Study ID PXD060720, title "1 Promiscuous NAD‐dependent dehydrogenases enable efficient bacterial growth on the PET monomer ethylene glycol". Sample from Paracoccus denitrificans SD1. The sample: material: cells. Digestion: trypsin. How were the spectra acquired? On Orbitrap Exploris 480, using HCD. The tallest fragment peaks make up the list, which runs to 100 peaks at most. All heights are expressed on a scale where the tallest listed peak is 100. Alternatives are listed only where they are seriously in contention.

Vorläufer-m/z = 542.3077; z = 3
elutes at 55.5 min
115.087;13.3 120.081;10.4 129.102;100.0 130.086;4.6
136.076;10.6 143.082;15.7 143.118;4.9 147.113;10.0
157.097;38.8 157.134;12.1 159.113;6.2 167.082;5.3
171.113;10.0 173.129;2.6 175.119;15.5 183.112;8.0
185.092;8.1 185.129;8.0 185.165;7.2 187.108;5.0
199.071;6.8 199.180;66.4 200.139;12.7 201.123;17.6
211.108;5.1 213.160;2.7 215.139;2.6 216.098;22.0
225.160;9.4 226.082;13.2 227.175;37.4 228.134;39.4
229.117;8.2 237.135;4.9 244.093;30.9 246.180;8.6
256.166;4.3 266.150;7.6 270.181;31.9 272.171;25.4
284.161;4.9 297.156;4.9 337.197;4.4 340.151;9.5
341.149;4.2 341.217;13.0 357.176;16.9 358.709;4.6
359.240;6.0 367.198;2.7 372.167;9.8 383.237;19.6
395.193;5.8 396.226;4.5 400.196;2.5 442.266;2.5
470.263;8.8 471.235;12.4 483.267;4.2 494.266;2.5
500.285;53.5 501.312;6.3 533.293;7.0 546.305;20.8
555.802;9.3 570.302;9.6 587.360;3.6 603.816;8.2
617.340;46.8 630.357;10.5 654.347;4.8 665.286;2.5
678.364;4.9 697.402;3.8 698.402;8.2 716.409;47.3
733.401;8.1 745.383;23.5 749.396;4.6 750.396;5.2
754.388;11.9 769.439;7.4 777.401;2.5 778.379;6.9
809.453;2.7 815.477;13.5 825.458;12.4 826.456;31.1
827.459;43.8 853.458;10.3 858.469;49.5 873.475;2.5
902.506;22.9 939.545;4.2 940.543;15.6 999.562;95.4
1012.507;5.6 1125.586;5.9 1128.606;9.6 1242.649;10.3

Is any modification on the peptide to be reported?
No, none to report.

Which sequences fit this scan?
GVILNEPSVVAYHVK
Match probability: 99%
Alternatives: none in contention

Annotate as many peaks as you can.
129.102 (a2) | 130.086 (y1-NH3) | 136.076 (imm Y) | 147.113 (y1) | 157.097 (b2) | 246.180 (y2) | 266.150 (internal-PSV-H2O) | 270.181 (b3) | 284.161 (internal-PSV) | 341.217 (internal-ILN) | 357.176 (internal-LNE) | 358.709 (y6 2+) | 372.167 (internal-AYH) | 383.237 (y3) | 400.196 (internal-YHV) | 470.263 (internal-ILNE) | 471.235 (internal-VAYH) | 500.285 (y9 2+) | 546.305 (y4) | 555.802 (y10-H2O 2+) | 617.340 (y5) | 678.364 (y12 2+) | 716.409 (y6) | 815.477 (y7) | 902.506 (y8) | 999.562 (y9) | 1128.606 (y10)

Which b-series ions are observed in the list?
b2 and b3.

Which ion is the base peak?
m/z: 129.102 | Ion: a2 | Description: the first 2 residues (GV), charge 1+, minus CO